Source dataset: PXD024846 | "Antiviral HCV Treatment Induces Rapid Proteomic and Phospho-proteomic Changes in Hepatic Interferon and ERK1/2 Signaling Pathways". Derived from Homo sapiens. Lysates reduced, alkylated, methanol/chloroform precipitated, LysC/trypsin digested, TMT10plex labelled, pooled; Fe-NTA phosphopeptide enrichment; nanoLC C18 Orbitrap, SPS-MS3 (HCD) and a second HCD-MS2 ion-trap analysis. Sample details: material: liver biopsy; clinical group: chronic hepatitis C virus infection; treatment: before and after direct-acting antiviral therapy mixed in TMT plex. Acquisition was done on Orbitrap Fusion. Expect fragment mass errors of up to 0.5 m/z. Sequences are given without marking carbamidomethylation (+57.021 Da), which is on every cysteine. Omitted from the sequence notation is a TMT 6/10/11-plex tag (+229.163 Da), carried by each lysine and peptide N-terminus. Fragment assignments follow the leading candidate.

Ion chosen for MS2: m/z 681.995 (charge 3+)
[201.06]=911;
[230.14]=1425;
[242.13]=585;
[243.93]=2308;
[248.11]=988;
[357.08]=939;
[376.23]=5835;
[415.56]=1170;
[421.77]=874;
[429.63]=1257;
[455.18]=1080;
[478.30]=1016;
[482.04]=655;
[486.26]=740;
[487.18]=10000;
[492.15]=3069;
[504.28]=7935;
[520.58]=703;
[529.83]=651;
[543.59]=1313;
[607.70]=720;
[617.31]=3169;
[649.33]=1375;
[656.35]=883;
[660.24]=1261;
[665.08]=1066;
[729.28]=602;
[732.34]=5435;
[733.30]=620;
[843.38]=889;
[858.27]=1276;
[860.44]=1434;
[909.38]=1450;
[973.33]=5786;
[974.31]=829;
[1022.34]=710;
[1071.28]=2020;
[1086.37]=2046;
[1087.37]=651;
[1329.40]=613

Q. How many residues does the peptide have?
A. A total of 13 residues.

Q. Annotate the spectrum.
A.
376.23  y1
429.63  b6-H3PO4^2
486.26  y2-H2O
487.18  y6^2 or b7-H3PO4^2
492.15  b2
504.28  y2
543.59  b8-H3PO4^2
607.70  b9-H3PO4^2
617.31  y3
649.33  prec-H3PO4^3
660.24  b4
665.08  b10-H3PO4^2
729.28  b5-H3PO4
732.34  y4
733.30  y4 M+1
843.38  y5-NH3
858.27  b6-H3PO4
860.44  y5
973.33  b7-H3PO4 or y6
1071.28  b7
1086.37  b8-H3PO4
1087.37  b8-H3PO4 M+1
1329.40  b10-H3PO4

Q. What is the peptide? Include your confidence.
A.
* DM[+15.9949]PAS[+79.9663]EDLQDLQK (confidence 0.99)